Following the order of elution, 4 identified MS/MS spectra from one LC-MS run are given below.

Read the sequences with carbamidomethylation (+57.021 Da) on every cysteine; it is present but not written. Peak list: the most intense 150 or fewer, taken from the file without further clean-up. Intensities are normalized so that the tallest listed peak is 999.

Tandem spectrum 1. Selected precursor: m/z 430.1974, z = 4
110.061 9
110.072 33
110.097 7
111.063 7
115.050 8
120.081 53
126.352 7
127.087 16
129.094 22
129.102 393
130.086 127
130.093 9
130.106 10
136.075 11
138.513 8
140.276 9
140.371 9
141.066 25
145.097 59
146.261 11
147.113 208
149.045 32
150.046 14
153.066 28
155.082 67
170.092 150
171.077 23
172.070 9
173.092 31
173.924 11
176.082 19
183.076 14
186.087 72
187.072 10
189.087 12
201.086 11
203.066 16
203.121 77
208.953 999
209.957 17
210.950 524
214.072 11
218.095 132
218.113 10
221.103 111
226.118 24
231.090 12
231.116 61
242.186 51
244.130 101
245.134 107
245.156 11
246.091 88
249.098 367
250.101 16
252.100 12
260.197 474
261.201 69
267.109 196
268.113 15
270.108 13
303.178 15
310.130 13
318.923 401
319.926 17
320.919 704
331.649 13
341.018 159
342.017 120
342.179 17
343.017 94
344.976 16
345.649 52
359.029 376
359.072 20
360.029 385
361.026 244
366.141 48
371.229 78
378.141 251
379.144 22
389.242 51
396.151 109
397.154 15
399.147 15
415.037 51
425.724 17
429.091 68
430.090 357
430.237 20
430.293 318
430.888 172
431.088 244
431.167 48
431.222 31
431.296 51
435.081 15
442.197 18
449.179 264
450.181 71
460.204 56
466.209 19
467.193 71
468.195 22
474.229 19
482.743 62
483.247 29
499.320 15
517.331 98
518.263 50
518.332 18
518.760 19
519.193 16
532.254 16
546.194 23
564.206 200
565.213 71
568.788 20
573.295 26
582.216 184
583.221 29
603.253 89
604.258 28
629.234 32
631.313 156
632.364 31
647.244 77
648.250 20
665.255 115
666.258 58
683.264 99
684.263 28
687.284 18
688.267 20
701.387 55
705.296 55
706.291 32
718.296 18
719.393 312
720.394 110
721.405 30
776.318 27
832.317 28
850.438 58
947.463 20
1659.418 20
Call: EHEADTANMSDKELK (confidence 99%)
Modifications: none
Fragment matches: 110.072 -> immonium H, 129.102 -> y1-H2O, 130.086 -> y1-NH3, 130.106 -> y1-H2O 13C, 147.113 -> y1, 242.186 -> y2-H2O, 249.098 -> b2-H2O, 250.101 -> b2-H2O 13C, 260.197 -> y2, 261.201 -> y2 13C, 267.109 -> b2, 268.113 -> b2 13C, 371.229 -> y3-H2O, 378.141 -> b3-H2O, 379.144 -> b3-H2O 13C, 389.242 -> y3, 396.151 -> b3, 397.154 -> b3 13C, 425.724 -> y7++, 449.179 -> b4-H2O, 450.181 -> b4-H2O 13C, 460.204 -> SDKE internal, 467.193 -> b4, 468.195 -> b4 13C, 474.229 -> y8-NH3++, 482.743 -> y8++, 483.247 -> y8++ 13C, 499.320 -> y4-H2O, 517.331 -> y4, 518.263 -> y9++, 518.332 -> y4 13C, 518.760 -> y9++ 13C, 564.206 -> b5-H2O, 565.213 -> b5-H2O 13C, 568.788 -> y10++, 582.216 -> b5, 583.221 -> b5 13C, 632.364 -> y5, 665.255 -> b6-H2O, 666.258 -> b6-H2O 13C, 683.264 -> b6, 684.263 -> b6 13C, 701.387 -> y6-H2O, 719.393 -> y6, 720.394 -> y6 13C, 850.438 -> y7, 947.463 -> y8-NH3

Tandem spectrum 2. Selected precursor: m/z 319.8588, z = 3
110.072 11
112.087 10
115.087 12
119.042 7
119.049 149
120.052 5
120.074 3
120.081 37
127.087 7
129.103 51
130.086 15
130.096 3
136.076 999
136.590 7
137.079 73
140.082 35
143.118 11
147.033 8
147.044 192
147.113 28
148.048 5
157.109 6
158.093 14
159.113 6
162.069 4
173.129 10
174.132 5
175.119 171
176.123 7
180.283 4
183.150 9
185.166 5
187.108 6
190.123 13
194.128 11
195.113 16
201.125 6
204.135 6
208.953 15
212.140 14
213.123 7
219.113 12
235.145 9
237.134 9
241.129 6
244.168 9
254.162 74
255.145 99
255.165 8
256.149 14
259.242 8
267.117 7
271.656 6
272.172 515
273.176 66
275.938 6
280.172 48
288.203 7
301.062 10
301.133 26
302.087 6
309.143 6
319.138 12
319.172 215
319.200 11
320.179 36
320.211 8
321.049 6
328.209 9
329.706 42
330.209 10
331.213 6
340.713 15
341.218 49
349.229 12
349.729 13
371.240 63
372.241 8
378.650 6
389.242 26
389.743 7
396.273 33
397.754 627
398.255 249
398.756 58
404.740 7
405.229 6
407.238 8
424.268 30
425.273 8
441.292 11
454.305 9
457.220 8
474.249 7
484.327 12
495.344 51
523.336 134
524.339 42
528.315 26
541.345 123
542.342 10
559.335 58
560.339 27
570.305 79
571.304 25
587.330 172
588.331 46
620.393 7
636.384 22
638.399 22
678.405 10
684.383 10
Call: YPRGLVPR (confidence 99%)
Modifications: none
Fragment matches: 112.087 -> immonium R-NH3, 136.076 -> immonium Y, 136.590 -> y2++, 137.079 -> immonium Y 13C, 157.109 -> y1-H2O, 158.093 -> y1-NH3, 175.119 -> y1, 176.123 -> y1 13C, 254.162 -> y2-H2O, 255.145 -> y2-NH3, 255.165 -> y2-H2O 13C, 256.149 -> y2-NH3 13C, 272.172 -> y2, 273.176 -> y2 13C, 340.713 -> y6-NH3++, 349.229 -> y6++, 371.240 -> y3, 372.241 -> y3 13C, 389.242 -> y7-NH3++, 389.743 -> y7-NH3++ 13C, 397.754 -> y7++, 398.255 -> y7++ 13C, 398.756 -> y7++ 13C2, 424.268 -> PRGL internal, 425.273 -> PRGL internal 13C, 457.220 -> b4-NH3, 474.249 -> b4, 484.327 -> y4, 523.336 -> PRGLV internal, 524.339 -> PRGLV internal 13C, 541.345 -> y5, 559.335 -> a5, 560.339 -> a5 13C, 570.305 -> b5-NH3, 571.304 -> b5-NH3 13C, 587.330 -> b5, 588.331 -> b5 13C

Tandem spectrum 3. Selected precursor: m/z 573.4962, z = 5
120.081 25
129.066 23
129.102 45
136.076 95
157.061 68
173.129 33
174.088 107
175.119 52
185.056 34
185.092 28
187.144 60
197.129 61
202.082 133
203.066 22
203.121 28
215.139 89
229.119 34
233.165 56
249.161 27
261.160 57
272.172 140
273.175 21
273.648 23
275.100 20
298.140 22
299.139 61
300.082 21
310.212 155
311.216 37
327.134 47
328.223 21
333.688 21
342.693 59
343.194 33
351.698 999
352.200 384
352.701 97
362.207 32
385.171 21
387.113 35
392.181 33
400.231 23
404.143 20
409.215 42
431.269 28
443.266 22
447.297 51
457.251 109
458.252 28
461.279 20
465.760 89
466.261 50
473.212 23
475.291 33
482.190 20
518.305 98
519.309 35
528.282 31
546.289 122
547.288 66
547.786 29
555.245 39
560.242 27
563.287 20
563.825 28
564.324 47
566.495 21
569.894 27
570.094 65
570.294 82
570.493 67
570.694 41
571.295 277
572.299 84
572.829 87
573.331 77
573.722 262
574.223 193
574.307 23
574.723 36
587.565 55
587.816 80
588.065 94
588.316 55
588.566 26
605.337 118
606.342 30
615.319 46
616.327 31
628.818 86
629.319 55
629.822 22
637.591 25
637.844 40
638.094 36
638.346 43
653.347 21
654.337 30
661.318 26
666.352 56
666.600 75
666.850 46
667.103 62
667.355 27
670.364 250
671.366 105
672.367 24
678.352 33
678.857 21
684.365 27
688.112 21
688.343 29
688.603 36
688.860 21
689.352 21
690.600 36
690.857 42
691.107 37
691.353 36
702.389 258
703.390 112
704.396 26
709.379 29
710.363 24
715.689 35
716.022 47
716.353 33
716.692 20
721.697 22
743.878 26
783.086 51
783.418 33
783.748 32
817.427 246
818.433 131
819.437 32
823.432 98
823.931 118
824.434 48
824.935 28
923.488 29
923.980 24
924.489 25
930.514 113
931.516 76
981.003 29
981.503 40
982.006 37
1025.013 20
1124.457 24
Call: NSDSLPHRLSAAKMVYYLDPSSQKR (confidence 99%)
Modifications: none
Fragment matches: 136.076 -> immonium Y, 174.088 -> a2, 175.119 -> y1, 185.056 -> b2-NH3, 185.092 -> PS internal, 202.082 -> b2, 203.066 -> SD internal, 229.119 -> LD internal, 299.139 -> YY-CO internal, 300.082 -> b3-NH3, 327.134 -> YY internal, 342.693 -> y6-H2O++, 343.194 -> y6-H2O++ 13C, 351.698 -> y6++, 352.200 -> y6++ 13C, 352.701 -> y6++ 13C2, 387.113 -> b4-NH3, 392.181 -> YLD internal, 404.143 -> b4, 409.215 -> y7++, 431.269 -> y3, 465.760 -> y8++, 466.261 -> y8++ 13C, 518.305 -> y4, 519.309 -> y4 13C, 528.282 -> PSSQK internal, 555.245 -> YYLD internal, 569.894 -> precursor-H2O^5, 570.094 -> precursor-NH3^5, 570.294 -> precursor-NH3^5 13C, 570.493 -> precursor-NH3^5 13C2, 570.694 -> precursor-NH3^5 13C3, 605.337 -> y5, 606.342 -> y5 13C, 615.319 -> y16+++, 628.818 -> y10++, 629.319 -> y10++ 13C, 629.822 -> y10++ 13C2, 678.352 -> y11++, 678.857 -> y11++ 13C, 702.389 -> y6, 703.390 -> y6 13C, 704.396 -> y6 13C2, 743.878 -> y12++, 783.086 -> y20+++, 783.418 -> y20+++ 13C, 783.748 -> y20+++ 13C2, 817.427 -> y7, 818.433 -> y7 13C, 819.437 -> y7 13C2, 930.514 -> y8, 931.516 -> y8 13C

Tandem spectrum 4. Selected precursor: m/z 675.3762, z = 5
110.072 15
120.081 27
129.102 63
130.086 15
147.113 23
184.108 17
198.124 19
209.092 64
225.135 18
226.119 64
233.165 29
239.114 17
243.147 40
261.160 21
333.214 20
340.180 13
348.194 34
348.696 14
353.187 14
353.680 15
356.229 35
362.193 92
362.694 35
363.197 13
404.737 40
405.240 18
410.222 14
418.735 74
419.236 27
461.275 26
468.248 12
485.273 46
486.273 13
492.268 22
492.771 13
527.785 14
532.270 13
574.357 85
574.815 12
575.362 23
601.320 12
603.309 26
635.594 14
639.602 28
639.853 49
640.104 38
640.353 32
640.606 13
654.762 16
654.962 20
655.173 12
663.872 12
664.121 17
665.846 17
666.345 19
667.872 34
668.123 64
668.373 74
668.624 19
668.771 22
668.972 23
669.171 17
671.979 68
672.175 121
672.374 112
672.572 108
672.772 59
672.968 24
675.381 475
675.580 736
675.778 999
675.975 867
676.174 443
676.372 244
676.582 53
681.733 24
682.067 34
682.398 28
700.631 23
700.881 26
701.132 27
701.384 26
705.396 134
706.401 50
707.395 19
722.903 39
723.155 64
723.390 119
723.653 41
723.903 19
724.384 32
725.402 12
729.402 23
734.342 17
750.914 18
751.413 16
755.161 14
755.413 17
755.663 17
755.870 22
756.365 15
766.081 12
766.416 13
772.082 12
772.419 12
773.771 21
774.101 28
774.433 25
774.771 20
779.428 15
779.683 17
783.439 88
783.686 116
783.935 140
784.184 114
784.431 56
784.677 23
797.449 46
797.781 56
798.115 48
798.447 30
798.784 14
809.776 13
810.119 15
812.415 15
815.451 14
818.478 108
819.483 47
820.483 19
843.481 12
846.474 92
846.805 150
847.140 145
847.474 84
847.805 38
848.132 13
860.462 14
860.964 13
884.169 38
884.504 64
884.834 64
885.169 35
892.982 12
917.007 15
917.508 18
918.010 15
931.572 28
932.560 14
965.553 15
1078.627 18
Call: NKIETHLFAFEIYFRKEKFLLMLQSVK (confidence 99%)
Modifications: none
Fragment matches: 110.072 -> immonium H, 120.081 -> immonium F, 129.102 -> y1-H2O, 130.086 -> y1-NH3, 147.113 -> y1, 225.135 -> b2-H2O, 226.119 -> b2-NH3, 243.147 -> b2, 333.214 -> y3, 353.187 -> b6-H2O++, 353.680 -> b6-NH3++, 356.229 -> b3, 362.193 -> b6++, 362.694 -> b6++ 13C, 363.197 -> b6++ 13C2, 410.222 -> b7-NH3++, 418.735 -> b7++, 419.236 -> b7++ 13C, 461.275 -> y4, 468.248 -> b4-NH3, 485.273 -> b4, 486.273 -> LMLQ internal, 492.268 -> b8++, 492.771 -> b8++ 13C, 527.785 -> b9++, 574.357 -> y5, 575.362 -> y5 13C, 601.320 -> b10++, 665.846 -> b11++, 666.345 -> b11++ 13C, 671.979 -> precursor-NH3^5, 672.175 -> precursor-NH3^5 13C, 672.374 -> precursor-NH3^5 13C2, 672.572 -> precursor-NH3^5 13C3, 675.381 -> precursor^5, 675.580 -> precursor^5 13C, 675.778 -> precursor^5 13C2, 675.975 -> precursor^5 13C3, 681.733 -> y16+++, 682.067 -> y16+++ 13C, 682.398 -> y16+++ 13C2, 705.396 -> y6, 706.401 -> y6 13C, 773.771 -> y18+++, 774.101 -> y18+++ 13C, 774.433 -> y18+++ 13C2, 774.771 -> y18+++ 13C3, 797.449 -> y19+++, 797.781 -> y19+++ 13C, 798.115 -> y19+++ 13C2, 798.447 -> y19+++ 13C3, 818.478 -> y7, 819.483 -> y7 13C, 820.483 -> y7 13C2, 846.474 -> y20+++, 846.805 -> y20+++ 13C, 847.140 -> y20+++ 13C2, 847.474 -> y20+++ 13C3, 884.169 -> y21+++, 884.504 -> y21+++ 13C, 884.834 -> y21+++ 13C2, 885.169 -> y21+++ 13C3, 931.572 -> y8, 965.553 -> y15++, 1078.627 -> y9

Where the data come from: This sample is of Homo sapiens origin. Digestion was done with trypsin. Frag. method: HCD.